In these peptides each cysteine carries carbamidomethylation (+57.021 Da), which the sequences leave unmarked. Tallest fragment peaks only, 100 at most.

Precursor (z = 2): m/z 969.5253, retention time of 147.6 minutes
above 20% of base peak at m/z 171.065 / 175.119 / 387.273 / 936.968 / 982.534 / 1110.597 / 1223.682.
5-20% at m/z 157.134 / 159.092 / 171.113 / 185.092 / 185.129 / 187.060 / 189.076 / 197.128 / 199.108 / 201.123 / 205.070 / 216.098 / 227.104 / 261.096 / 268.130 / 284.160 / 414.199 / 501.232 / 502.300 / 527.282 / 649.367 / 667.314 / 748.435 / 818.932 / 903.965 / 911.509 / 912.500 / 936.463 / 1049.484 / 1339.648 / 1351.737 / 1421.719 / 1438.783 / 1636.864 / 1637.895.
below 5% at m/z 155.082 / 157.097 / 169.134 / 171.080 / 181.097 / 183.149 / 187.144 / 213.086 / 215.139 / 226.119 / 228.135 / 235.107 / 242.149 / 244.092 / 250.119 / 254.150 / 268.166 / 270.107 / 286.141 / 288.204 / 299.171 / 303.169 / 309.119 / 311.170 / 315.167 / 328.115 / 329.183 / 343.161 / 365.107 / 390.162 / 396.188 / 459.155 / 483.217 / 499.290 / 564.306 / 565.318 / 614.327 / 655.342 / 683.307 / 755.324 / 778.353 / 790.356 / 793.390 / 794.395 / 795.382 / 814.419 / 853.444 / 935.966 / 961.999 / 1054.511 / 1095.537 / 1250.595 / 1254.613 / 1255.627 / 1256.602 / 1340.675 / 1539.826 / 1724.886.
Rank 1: LTSPTSQIQAYVFDVIR [99%]
Theoretical neutral mass: 1937.0258 Da
Precursor mass error: +5.3 ppm
Explained intensity: 41%
Backbone bonds with an ion: 15 of 16
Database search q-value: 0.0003
Source protein: Band 7 domain-containing protein (THAPSDRAFT_40630, B8C1Y2)
Location: 98-114
Order not shown by the fragments: L1-T2
Fragment assignments:
| m/z | ion |
|---|---|
| 175.119 | y1 |
| 187.144 | a2 |
| 197.128 | b2-H2O |
| 215.139 | b2 |
| 268.130 | internal-TSP-H2O |
| 284.160 | b3-H2O |
| 286.141 | internal-TSP |
| 288.204 | y2 |
| 311.170 | internal-SQI-H2O |
| 329.183 | internal-SQI |
| 387.273 | y3 |
| 414.199 | internal-PTSQ |
| 502.300 | y4 |
| 527.282 | internal-PTSQI |
| 649.367 | y5 |
| 655.342 | internal-PTSQIQ |
| 748.435 | y6 |
| 818.932 | y14++ |
| 853.444 | y15-H2O++ |
| 903.965 | y16-H2O++ |
| 911.509 | y7 |
| 982.534 | y8 |
| 1110.597 | y9 |
| 1223.682 | y10 |
| 1351.737 | y11 |
| 1438.783 | y12 |
| 1539.826 | y13 |
| 1636.864 | y14 |

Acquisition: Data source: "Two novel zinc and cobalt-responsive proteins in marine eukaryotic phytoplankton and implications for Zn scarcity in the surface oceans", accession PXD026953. The sample: organism: Thalassiosira pseudonana; strain: CCMP1335; material: whole cells; treatment: cobalt added (no zinc); time: log phase; medium: EDTA-buffered trace metal seawater medium. The digestion used trypsin. Instrument | Q Exactive.